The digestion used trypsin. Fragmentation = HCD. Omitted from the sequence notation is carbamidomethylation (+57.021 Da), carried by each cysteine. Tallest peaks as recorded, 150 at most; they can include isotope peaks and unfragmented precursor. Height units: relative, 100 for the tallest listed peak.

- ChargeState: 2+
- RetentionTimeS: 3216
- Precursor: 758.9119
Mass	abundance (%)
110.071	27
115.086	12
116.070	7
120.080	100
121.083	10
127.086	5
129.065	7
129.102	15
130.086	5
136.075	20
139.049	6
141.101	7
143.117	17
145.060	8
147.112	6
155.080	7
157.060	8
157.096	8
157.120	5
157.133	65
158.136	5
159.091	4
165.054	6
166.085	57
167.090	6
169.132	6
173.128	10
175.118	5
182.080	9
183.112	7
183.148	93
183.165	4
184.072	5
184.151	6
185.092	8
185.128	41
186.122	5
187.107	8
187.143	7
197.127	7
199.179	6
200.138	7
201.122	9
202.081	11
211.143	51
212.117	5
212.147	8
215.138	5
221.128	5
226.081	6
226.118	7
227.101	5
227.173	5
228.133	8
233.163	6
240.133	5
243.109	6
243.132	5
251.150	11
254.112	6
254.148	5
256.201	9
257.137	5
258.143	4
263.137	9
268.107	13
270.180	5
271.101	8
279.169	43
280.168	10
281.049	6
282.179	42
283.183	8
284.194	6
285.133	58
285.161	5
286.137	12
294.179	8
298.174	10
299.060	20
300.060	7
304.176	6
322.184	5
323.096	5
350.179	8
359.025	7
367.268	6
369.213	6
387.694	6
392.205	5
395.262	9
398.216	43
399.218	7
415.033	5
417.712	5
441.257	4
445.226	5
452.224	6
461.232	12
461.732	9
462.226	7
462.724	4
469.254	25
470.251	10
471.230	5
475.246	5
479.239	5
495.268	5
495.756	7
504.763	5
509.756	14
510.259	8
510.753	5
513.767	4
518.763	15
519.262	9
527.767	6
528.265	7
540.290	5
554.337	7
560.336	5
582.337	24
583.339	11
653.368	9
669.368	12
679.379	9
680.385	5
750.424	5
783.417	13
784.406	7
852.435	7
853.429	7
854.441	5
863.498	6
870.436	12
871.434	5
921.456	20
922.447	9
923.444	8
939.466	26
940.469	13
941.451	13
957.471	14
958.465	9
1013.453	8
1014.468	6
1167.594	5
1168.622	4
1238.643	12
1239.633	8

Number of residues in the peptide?
Residue count: 15.

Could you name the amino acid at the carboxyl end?
That is phenylalanine (F).

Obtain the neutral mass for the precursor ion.
1515.809 Da, from (m/z − 1.00728) × 2.

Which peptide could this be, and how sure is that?
FHLALSGGSSPIALF
Certainty: 99%

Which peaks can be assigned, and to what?
y1 166.085, y2 279.169, y5 560.336, b2 285.133, b3 398.216, b4 469.254, b5 582.337, b6 669.368, b8 783.417, b8²⁺ 392.205, b9 870.436, b10 957.471, b10²⁺ 479.239, b11²⁺ 527.767, b13 1238.643, b9-H2O 852.435, b10-H2O 939.466, b11-H2O²⁺ 518.763, a2 257.137, a4 441.257, int SGG-H2O 184.072, int SGG 202.081, int LSG-H2O 240.133, int LSG 258.143, int PIA 282.179, int SPI 298.174, int HLA 322.184, int SPIA 369.213, int PIAL 395.262, H immonium 110.071, F immonium 120.080, F immonium M+1 121.083, y1 M+1 167.090, int PIA M+1 283.183, b2 M+1 286.137, b3 M+1 399.218, b11-H2O²⁺ M+1 519.262, b11²⁺ M+1 528.265, b5 M+1 583.339, b9 M+1 871.434, b10-H2O M+1 940.469

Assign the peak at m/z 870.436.
m/z 870.436 is due to b9, that is, the first 9 residues (FHLALSGGS), charge 1+.

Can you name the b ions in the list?
b2, b3, b4, b5, b6, b8, b9, b10, b11 and b13.

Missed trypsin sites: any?
None.